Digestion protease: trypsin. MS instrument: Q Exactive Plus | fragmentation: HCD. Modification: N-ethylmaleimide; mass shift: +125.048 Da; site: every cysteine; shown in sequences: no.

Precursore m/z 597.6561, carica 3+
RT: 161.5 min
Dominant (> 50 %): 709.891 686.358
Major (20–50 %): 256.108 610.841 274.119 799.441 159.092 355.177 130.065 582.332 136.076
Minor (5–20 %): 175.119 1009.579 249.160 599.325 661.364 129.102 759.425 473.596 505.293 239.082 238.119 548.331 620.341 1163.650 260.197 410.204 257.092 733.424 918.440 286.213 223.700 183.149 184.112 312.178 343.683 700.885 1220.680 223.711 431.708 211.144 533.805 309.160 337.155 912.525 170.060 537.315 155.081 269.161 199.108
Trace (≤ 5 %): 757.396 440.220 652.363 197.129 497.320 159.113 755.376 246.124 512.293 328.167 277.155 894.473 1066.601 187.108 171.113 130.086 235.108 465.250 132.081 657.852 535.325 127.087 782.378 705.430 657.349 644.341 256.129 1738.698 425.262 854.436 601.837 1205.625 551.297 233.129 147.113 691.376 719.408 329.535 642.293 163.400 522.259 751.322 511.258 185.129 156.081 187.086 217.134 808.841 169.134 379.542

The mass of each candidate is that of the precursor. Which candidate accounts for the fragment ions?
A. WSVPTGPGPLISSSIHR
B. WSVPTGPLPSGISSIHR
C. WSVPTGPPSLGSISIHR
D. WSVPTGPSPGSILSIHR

The answer is WSVPTGPGPLISSSIHR, option A. Per candidate, the matched b and y ions number 22 for A, 15 for B, 14 for C and 14 for D.

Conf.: very strong
Peak labels: 127.087 internal-GP-CO, 155.081 internal-GP, 159.092 W immonium, 159.113 internal-SV-CO, 169.134 internal-VP-CO, 171.113 internal-PT-CO, 175.119 y1, 183.149 internal-PL-CO, 187.108 internal-SV, 197.129 internal-VP, 199.108 internal-PT, 211.144 internal-PL, 238.119 internal-PTG-H2O, 246.124 a2, 256.108 b2-H2O, 256.129 internal-PTG, 274.119 b2, 312.178 y2, 343.683 y6++, 355.177 b3-H2O, 410.204 internal-PTGPG, 425.262 y3, 473.596 y14+++, 505.293 y9++, 512.293 y4, 533.805 y10++, 582.332 y11++, 599.325 y5, 601.837 y12-H2O++, 610.841 y12++, 652.363 y13-H2O++, 661.364 y13++, 686.358 y6, 700.885 y14-H2O++, 709.891 y14++, 759.425 y15++, 782.378 b8, 799.441 y7, 912.525 y8, 1009.579 y9, 1066.601 y10, 1163.650 y11, 1220.680 y12